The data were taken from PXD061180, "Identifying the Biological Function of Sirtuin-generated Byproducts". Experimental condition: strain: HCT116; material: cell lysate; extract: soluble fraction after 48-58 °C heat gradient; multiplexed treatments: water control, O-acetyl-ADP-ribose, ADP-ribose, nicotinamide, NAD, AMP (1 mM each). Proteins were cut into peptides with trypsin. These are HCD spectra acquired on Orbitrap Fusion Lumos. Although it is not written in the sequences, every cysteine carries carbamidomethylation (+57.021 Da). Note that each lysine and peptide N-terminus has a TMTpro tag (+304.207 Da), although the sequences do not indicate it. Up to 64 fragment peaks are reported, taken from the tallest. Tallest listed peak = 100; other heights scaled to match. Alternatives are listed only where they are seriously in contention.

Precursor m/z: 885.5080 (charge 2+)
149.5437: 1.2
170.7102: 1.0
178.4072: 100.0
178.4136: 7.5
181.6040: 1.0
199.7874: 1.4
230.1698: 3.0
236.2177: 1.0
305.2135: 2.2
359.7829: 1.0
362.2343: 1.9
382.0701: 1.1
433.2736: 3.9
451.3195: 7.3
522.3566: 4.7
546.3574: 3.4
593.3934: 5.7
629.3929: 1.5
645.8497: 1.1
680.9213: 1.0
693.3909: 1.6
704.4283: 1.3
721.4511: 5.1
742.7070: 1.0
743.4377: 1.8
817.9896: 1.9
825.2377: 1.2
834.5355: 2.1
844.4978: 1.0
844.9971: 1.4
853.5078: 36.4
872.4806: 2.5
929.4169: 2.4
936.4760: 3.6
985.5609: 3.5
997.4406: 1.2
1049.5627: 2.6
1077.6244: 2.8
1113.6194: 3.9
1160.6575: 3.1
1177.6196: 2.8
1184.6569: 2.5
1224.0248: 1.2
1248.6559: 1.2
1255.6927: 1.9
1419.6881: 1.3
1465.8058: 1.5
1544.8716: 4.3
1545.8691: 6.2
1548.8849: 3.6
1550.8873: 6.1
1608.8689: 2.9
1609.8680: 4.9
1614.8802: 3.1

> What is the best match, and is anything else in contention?
  GALM[Oxidation]NEIQAAK - confident

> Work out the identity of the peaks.
305.2135 (cleaved tag); 362.2343 (b_1); 433.2736 (b_2); 451.3195 (y_1); 522.3566 (y_2); 546.3574 (b_3); 593.3934 (y_3); 629.3929 (b_4-CH4SO); 693.3909 (b_4); 704.4283 (y_4-NH3); 721.4511 (y_4); 743.4377 (b_5-CH4SO); 834.5355 (y_5); 853.5078 (prec-CH4SO(2+)); 872.4806 (b_6-CH4SO); 936.4760 (b_6); 985.5609 (b_7-CH4SO); 1049.5627 (b_7); 1077.6244 (y_7); 1113.6194 (b_8-CH4SO); 1160.6575 (y_8-CH4SO); 1177.6196 (b_8); 1184.6569 (b_9-CH4SO); 1248.6559 (b_9); 1255.6927 (b_10-CH4SO)

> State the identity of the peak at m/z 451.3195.
The annotation at m/z 451.3195 is y_1, which stands for the last residue (K), charge 1+.

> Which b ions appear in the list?
b1, b2, b3, b4, b6, b7, b8 and b9.